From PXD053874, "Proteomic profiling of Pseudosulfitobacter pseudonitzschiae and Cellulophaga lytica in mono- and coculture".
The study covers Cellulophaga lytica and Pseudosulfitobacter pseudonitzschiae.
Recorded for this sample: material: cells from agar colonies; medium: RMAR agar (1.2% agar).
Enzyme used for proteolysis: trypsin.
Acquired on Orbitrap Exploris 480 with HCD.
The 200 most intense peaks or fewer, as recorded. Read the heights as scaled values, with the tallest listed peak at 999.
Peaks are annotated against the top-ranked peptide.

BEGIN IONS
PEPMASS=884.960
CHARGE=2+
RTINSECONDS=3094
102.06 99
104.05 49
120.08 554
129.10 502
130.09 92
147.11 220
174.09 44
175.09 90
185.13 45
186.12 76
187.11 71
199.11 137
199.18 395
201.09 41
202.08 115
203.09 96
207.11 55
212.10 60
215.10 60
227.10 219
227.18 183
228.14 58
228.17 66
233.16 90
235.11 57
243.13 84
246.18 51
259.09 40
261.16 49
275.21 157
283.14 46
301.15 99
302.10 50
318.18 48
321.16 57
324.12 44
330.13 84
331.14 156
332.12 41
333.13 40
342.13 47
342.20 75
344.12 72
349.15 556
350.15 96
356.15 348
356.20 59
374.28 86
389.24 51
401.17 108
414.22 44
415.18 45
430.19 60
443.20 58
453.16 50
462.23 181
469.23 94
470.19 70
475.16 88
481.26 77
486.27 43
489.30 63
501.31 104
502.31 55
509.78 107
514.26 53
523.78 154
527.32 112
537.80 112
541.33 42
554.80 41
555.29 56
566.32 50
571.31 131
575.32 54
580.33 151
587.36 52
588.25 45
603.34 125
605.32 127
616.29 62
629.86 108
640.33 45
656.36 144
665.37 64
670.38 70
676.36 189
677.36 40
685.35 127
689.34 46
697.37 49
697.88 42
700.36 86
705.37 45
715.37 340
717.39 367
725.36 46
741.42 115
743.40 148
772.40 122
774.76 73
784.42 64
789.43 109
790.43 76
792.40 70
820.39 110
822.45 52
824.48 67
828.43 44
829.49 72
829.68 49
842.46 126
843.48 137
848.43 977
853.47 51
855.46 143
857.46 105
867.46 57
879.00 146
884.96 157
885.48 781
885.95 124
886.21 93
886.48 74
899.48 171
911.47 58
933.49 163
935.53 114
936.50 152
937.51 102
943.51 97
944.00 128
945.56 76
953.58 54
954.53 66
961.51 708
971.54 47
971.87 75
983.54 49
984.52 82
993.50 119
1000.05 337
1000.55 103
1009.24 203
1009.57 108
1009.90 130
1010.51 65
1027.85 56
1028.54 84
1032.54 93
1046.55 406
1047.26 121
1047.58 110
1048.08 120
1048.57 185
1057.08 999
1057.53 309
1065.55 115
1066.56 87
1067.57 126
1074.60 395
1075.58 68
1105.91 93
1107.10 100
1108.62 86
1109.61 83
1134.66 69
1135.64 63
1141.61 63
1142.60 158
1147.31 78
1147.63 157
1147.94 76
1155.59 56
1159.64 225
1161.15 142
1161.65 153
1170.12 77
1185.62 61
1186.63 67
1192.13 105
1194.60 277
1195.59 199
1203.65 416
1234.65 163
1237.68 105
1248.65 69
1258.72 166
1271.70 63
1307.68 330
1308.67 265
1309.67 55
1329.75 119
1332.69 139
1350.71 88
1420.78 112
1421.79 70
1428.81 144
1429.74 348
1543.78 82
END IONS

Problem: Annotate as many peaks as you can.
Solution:
y(1) +K: 147.11
y(3) +IE: 389.24
y(5) +SE: 605.32
y(6) +A: 676.36
y(7) +L: 789.43
y(8) +F: 936.50
y(9) +E: 1065.55
y(10) +E: 1194.60
y(11) +I: 1307.68
y(12) +I: 1420.78
y(13)²⁺ +F: 784.42
b(2) +NS: 202.08
b(3) +F: 349.15
b(4) +I: 462.23
b(5) +I: 575.32
y(1)-H2O: 129.10
y(1)-NH3: 130.09
y(7)-NH3: 772.40
b(3)-H2O: 331.14
b(3)-NH3: 332.12
a(2): 174.09
a(3): 321.16
precursor²⁺: 884.96
Imm-E: 102.06
Imm-F: 120.08
b(3)+i: 350.15
y(6)+i: 677.36
y(8)+i: 937.51
y(10)+i: 1195.59
y(11)+i: 1308.67
y(11)+2i: 1309.67
y(12)+i: 1421.79

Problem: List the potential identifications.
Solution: NSFIIEEFLASEIEK - firm, 99%